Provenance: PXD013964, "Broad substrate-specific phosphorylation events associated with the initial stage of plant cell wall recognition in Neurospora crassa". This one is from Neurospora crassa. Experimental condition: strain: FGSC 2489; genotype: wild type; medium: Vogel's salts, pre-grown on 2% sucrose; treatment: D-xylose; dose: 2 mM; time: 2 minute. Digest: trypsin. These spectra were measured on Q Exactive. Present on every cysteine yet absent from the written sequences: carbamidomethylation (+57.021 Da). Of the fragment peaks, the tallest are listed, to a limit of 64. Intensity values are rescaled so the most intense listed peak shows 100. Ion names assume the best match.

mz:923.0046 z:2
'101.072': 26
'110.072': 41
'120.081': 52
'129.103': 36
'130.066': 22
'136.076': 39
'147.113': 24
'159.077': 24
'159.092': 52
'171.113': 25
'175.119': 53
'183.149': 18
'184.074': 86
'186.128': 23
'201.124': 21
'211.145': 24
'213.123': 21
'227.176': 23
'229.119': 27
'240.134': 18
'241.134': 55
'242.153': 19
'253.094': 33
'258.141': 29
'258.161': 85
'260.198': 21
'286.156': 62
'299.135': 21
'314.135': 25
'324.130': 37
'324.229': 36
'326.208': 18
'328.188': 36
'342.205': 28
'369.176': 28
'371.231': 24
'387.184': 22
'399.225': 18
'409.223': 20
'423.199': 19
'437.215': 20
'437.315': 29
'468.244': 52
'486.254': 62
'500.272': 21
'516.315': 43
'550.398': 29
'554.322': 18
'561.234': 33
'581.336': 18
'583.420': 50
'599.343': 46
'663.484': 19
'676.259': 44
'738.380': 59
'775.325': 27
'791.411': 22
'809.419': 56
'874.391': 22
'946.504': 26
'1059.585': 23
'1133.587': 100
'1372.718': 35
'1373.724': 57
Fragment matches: 120.081 -> imm. F; 129.103 -> y1-H2O; 147.113 -> y1; 159.077 -> b2; 240.134 -> b3-H2O; 260.198 -> y2; 299.135 -> PSN internal; 324.229 -> LIP internal; 328.188 -> VLD internal; 342.205 -> LDL internal; 371.231 -> b4; 399.225 -> AVLD internal; 468.244 -> b5-H2O; 486.254 -> b5; 561.234 -> PSNFD internal; 581.336 -> b6-H2O; 599.343 -> b6; 676.259 -> PSNFDD internal; 1133.587 -> y10
Peptide call: SAVLDLIPSNFDDVVLK (99%)
Molecular formula: C84H137N19O27
Calculated mass: 1843.9931 Da
Mass error: +0.8 ppm
Matched intensity: 31%
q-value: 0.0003
Order not shown by the fragments: S1-A2, V3-L4, P8-V15